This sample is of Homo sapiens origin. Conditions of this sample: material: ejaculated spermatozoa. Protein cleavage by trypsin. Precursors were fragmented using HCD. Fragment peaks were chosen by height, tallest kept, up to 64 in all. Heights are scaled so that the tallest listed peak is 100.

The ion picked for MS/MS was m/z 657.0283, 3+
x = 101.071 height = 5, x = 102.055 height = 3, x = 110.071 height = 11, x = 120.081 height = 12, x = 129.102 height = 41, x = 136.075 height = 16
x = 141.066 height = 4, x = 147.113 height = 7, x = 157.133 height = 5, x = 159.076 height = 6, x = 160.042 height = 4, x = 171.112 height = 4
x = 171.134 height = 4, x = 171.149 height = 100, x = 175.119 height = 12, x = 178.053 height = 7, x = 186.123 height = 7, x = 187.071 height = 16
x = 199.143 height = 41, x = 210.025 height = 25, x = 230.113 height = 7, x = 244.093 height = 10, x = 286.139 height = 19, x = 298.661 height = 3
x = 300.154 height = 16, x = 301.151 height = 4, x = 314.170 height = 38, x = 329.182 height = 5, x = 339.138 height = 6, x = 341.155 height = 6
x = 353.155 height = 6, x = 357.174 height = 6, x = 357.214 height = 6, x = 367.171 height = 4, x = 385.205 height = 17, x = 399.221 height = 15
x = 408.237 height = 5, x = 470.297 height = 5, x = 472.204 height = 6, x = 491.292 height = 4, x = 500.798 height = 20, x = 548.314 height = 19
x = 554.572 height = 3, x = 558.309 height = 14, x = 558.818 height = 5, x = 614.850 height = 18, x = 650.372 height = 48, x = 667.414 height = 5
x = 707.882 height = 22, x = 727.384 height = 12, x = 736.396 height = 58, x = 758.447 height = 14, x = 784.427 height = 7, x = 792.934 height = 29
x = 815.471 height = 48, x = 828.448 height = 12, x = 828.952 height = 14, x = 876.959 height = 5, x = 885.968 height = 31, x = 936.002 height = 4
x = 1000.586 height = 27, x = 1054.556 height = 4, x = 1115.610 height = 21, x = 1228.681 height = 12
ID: VVDALGN(+0.98)AIDGKGPIGSKTR [confident]
Mods: deamidation on N7
Chemical formula: C84H145N25O29
Calculated mass: 1968.0640 Da
Mass error: -0.5 ppm
Bonds covered: 14 of 19
Organism: Homo sapiens
Neutral mass: 1968.063 Da
Order taken from the database: G11-K12, P14-I15, S17-T19
Peak identities: 159.08 [internal-DA-CO], 171.11 [internal-LG], 171.15 [a2], 175.12 [y1], 186.12 [internal-GK], 187.07 [internal-DA], 199.14 [b2], 244.09 [internal-GN(+0.98)A], 286.14 [internal-VDA], 300.15 [internal-DAL], 301.15 [internal-DGK], 314.17 [b3], 357.17 [internal-DALG], 357.21 [a4], 385.21 [b4], 399.22 [internal-VDAL], 408.24 [y8++], 491.29 [y4], 500.80 [y10++], 548.31 [y5], 558.31 [y11++], 614.85 [y12++], 650.37 [y13++], 707.88 [y14++], 727.38 [y15-H2O++], 736.40 [y15++], 758.45 [y7], 784.43 [y16-NH3++], 792.93 [y16++], 815.47 [y8], 828.45 [y17++], 828.95 [y17++ 13C], 876.96 [y18-H2O++], 885.97 [y18++], 1000.59 [y10], 1115.61 [y11], 1228.68 [y12]